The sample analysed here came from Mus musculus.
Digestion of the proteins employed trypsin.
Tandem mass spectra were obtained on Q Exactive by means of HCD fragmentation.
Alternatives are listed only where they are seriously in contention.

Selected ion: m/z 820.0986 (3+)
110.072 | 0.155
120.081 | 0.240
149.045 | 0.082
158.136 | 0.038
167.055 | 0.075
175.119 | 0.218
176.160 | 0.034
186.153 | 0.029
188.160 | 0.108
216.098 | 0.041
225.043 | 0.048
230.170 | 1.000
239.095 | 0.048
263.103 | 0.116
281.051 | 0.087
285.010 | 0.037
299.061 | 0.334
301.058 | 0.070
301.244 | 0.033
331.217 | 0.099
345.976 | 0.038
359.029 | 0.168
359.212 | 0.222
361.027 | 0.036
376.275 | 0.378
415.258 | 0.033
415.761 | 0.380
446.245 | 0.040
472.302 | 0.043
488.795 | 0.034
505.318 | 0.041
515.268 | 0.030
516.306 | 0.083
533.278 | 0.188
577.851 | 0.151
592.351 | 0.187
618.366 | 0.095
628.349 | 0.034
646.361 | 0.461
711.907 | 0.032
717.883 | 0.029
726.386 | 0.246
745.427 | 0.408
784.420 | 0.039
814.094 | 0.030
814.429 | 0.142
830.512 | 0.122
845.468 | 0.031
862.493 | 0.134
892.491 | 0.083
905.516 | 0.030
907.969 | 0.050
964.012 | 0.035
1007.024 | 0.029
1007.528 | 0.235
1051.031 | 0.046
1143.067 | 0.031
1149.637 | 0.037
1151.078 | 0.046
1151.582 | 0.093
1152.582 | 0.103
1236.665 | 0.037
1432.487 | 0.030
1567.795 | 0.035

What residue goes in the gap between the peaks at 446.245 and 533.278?
The separation is 87.033, consistent with serine (S) at residue mass 87.032.

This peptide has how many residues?
18 residues.

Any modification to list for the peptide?
Yes. What should be reported: a TMT 6/10/11-plex tag on the N-terminus and a TMT 6/10/11-plex tag on K16.

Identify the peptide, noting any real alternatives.
[TMT6plex]-ESSLVFDSQSSSISNK[TMT6plex]ER
Estimated confidence: 99%

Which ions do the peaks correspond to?
- 230.170: whole tag
- 646.361: b4
- 745.427: b5
- 726.386: y11++
- 120.081: Imm-F
- 1007.528: b7
- 359.212: b1
- 175.119: y1
- 533.278: b3
- 814.429: precursor-NH3+++
- 862.493: y5
- 331.217: y3++
- 618.366: a4
- 892.491: b6
- 446.245: b2
- 1149.637: y8
- 1236.665: y9
- 628.349: b4-H2O
- 845.468: y5-NH3
- 814.094: precursor-H2O+++
- 515.268: b3-H2O
- 1007.024: y16++

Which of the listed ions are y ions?
y1, y3, y5, y8, y9, y11 and y16.

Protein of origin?
Aminopeptidase N (Anpep, P97449), residues 363 to 380.

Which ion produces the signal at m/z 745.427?
m/z 745.427 represents b5, namely the first 5 residues (ESSLV), charge 1+.